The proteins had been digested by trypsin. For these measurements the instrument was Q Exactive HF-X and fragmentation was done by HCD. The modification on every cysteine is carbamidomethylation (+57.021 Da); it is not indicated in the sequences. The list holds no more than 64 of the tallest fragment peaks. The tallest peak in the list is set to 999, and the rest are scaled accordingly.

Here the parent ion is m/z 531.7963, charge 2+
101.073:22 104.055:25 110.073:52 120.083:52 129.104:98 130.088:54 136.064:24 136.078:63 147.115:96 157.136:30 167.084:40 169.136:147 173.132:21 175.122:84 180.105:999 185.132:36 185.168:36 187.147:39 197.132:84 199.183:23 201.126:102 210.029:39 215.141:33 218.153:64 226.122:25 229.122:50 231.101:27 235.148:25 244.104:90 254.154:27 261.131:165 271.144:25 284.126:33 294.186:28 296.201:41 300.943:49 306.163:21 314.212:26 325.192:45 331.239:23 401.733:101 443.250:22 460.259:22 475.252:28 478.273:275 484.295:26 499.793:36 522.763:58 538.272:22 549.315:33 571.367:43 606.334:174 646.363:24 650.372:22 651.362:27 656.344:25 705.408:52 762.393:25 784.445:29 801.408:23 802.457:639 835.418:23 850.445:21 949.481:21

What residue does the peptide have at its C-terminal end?
Lysine [K].

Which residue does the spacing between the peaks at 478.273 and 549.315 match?
The gap comes to 71.042. The residue that fits is alanine (A), residue mass 71.037.

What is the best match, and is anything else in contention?
IM(+15.99)PVGAPSFK
Reliability: 99%

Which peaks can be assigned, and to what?
imm M 104.055
imm F 120.083
y1-H2O 129.104
y1-NH3 130.088
y1 147.115
b2-CH4SO 197.132
int. GAP 226.122
int. PVG 254.154
b2 261.131
y2 294.186
int. PVGA 325.192
y8++ 401.733
y9-CH4SO++ 443.250
y4-H2O 460.259
y9++ 475.252
y4 478.273
parent-CH4SO++ 499.793
y5 549.315
y6 606.334
y7 705.408
y8-H2O 784.445
y8 802.457

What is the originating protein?
Enolase (eno, A0A2R7ZY60, Carnobacterium divergens), residues 167 to 176; number of other genes with the same peptide: 1.